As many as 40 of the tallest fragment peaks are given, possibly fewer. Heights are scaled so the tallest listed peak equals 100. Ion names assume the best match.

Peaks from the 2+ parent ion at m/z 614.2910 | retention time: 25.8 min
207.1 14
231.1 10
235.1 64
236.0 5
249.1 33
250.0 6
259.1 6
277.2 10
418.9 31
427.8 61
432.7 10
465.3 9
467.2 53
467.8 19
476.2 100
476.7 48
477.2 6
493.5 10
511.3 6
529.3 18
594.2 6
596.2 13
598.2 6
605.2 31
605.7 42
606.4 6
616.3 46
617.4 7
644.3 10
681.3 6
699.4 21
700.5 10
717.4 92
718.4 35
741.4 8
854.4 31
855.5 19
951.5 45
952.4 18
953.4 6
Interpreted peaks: y4 = 529.3 | y5 = 616.3 | y6 = 717.4 | y7 = 854.4 | y7++ = 427.8 | y8 = 951.5 | y8++ = 476.2 | b2 = 277.2 | b6 = 699.4 | y5-H2O = 598.2 | b2-H2O = 259.1 | b5-H2O = 594.2 | b6-H2O = 681.3 | a2 = 249.1 | prec-H2O++ = 605.7 | y5 13C = 617.4 | b6 13C = 700.5 | y6 13C = 718.4 | y7 13C = 855.5 | y8 13C = 952.4
Top hit: EFPHTSPQER
Match confidence: confident, 99%
Also possible: none
Cleavages seen: 5 of 9
Measured neutral mass: 1226.567 Da

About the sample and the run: Organism: Arabidopsis thaliana. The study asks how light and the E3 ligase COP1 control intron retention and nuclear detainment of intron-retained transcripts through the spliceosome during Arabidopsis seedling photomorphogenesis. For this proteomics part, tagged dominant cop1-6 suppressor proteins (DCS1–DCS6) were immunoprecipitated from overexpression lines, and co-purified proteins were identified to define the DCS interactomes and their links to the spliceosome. Sample details: genotype: DCS6 overexpression (YFP tag); treatment: immunoprecipitation bait DCS6 (YFP tag). For digestion, trypsin was used. Measured on Orbitrap Fusion (HCD). Fragments were measured at unit resolution, so match them within 0.5 m/z.